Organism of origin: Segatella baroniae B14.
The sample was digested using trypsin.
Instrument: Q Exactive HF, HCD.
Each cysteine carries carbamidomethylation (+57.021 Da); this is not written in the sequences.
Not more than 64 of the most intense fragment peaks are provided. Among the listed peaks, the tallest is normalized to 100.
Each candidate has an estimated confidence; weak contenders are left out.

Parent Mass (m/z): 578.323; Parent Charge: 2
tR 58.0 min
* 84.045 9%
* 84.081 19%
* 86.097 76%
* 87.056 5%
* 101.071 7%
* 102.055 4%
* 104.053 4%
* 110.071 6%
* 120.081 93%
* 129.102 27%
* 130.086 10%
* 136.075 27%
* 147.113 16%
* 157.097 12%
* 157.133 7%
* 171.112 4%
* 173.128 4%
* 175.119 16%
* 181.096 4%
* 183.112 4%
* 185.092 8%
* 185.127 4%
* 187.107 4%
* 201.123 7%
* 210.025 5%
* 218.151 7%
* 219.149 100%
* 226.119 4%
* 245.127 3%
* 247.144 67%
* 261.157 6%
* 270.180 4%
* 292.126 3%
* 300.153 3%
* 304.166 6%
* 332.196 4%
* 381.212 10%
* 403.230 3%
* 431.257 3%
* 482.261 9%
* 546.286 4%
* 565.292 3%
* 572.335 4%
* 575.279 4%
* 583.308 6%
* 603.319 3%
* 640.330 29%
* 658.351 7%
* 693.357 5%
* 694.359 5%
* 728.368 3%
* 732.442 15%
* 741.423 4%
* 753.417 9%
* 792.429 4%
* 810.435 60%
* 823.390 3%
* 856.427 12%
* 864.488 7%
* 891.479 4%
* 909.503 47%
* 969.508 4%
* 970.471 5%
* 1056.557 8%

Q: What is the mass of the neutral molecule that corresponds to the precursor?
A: Subtract 1.00728 from the m/z and multiply the result by 2: 1154.631 Da.

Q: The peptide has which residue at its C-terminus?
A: Lysine [K].

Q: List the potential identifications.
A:
1. VFVGLGTTYAK [confident]

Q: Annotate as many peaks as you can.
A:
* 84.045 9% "?"
* 84.081 19% "Imm-K-NH3"
* 86.097 76% "Imm-L/I"
* 87.056 5% "?"
* 101.071 7% "?"
* 102.055 4% "?"
* 104.053 4% "?"
* 110.071 6% "?"
* 120.081 93% "Imm-F"
* 129.102 27% "y1-H2O"
* 130.086 10% "y1-NH3"
* 136.075 27% "Imm-Y"
* 147.113 16% "y1"
* 157.097 12% "int VG"
* 157.133 7% "?"
* 171.112 4% "int GL"
* 173.128 4% "?"
* 175.119 16% "?"
* 181.096 4% "?"
* 183.112 4% "?"
* 185.092 8% "?"
* 185.127 4% "?"
* 187.107 4% "?"
* 201.123 7% "y2-NH3"
* 210.025 5% "?"
* 218.151 7% "y2"
* 219.149 100% "a2"
* 226.119 4% "?"
* 245.127 3% "?"
* 247.144 67% "b2"
* 261.157 6% "?"
* 270.180 4% "int VGL"
* 292.126 3% "?"
* 300.153 3% "?"
* 304.166 6% "int FVG"
* 332.196 4% "?"
* 381.212 10% "y3"
* 403.230 3% "b4"
* 431.257 3% "?"
* 482.261 9% "y4"
* 546.286 4% "?"
* 565.292 3% "y5-H2O"
* 572.335 4% "?"
* 575.279 4% "?"
* 583.308 6% "y5"
* 603.319 3% "?"
* 640.330 29% "y6"
* 658.351 7% "?"
* 693.357 5% "?"
* 694.359 5% "?"
* 728.368 3% "?"
* 732.442 15% "?"
* 741.423 4% "?"
* 753.417 9% "y7"
* 792.429 4% "y8-H2O"
* 810.435 60% "y8"
* 823.390 3% "?"
* 856.427 12% "?"
* 864.488 7% "?"
* 891.479 4% "?"
* 909.503 47% "y9"
* 969.508 4% "?"
* 970.471 5% "?"
* 1056.557 8% "?"

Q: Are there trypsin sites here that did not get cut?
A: The peptide contains none.